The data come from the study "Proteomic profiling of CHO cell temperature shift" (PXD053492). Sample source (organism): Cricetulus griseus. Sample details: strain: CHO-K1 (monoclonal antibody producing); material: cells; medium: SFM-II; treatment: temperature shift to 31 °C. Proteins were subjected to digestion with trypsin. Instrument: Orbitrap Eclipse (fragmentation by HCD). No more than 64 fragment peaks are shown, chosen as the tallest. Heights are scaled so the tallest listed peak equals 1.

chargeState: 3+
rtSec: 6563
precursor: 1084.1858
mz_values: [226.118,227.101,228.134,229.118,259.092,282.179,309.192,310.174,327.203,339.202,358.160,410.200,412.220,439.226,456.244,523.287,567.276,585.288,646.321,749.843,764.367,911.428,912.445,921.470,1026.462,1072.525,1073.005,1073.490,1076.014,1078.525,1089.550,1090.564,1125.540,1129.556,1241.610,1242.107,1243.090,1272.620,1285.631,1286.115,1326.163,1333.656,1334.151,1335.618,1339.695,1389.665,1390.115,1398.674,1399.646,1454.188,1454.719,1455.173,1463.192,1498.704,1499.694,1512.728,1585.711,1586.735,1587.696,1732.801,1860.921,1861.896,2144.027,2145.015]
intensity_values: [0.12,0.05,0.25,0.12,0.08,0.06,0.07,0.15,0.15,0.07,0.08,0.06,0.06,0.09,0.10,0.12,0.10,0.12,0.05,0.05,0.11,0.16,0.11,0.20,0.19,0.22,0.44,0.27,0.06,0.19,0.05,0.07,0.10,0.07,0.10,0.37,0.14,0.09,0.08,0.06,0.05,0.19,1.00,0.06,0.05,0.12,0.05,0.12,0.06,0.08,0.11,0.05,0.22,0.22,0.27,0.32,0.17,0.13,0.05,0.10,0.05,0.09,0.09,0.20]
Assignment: QVVEEPSPQLPADKFSPEFVDFTSQC(+57.02)LR (confidence 99%)
Precursor error: -9.1 ppm
Intensity explained: 46%
Bonds covered: 15 of 27
Protein match: mitogen-activated protein kinase kinase (Map2k3, A0A8C2QPB0)
Position in protein: 280-307
Taxon: Cricetulus griseus
Neutral mass: 3249.536 Da
Residues the ladder does not order: Q1-V2, P6-S7, P8-L10, P11-D13, P17-E18, T23-R28
Ions assigned: 228.134: b2+, 282.179: int(LPA), 309.192: b3-H2O+, 310.174: b3-NH3+, 327.203: b3+, 339.202: int(PQL), 358.160: int(VEE), 412.220: int(PADK), 439.226: b4-NH3+, 456.244: b4+, 523.287: int(PSPQL), 567.276: b5-H2O+, 585.288: b5+, 646.321: int(PADKFS), 749.843: y12++, 764.367: y6+, 911.428: y7+, 1026.462: y8+, 1072.525: y18++, 1078.525: precursor-NH3+++, 1089.550: b10-H2O+, 1125.540: y9+, 1241.610: y21++, 1272.620: y10+, 1285.631: b23-H2O++, 1286.115: b23-NH3++, 1333.656: y23++, 1389.665: y24-NH3++, 1454.188: y25-NH3++, 1498.704: y12+, 1585.711: y13+, 1732.801: y14+, 1860.921: y15+, 2144.027: y18+, 2145.015: y18+ isotope